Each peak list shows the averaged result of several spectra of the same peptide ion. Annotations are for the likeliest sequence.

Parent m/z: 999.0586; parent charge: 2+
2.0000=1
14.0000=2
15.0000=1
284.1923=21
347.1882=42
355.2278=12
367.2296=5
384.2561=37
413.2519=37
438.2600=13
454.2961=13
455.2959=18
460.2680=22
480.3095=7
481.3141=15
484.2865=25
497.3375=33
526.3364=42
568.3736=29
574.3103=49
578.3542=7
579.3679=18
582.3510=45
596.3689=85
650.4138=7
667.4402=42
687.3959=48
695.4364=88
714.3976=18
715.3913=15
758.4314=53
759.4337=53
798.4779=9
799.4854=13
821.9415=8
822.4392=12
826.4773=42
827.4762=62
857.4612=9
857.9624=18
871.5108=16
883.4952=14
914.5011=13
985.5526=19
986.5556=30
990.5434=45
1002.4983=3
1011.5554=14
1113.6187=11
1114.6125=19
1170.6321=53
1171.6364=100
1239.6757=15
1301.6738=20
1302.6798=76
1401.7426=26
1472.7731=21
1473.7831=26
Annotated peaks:
b3 284.1923
y3 347.1882
b4 355.2278
y4 460.2680
a7 568.3736
y5 574.3103
b7-H2O 578.3542
b7 596.3689
a8 667.4402
y6 687.3959
b8 695.4364
y7 758.4314
a9 798.4779
y16^2 821.9415
y16^2 M+1 822.4392
b9 826.4773
y17^2 857.4612
y8 871.5108
b10 883.4952
y9 986.5556
parent-NH3^2 990.5434
b11 1011.5554
y10 1114.6125
y11 1171.6364
b13 1239.6757
y12 1302.6798
y13 1401.7426
y14 1472.7731
y14 M+1 1473.7831
Candidates:
1. IGLAGLAVMGQN(+0.98)LALNIAEK	medium, 65%
2. IGLAGLAVMGQ(+0.98)NLALNIAEK	very low, 30%
Positional isomers that this scan does not fully resolve.

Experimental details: organism=Zea mays. Peptide fragmentation: CID.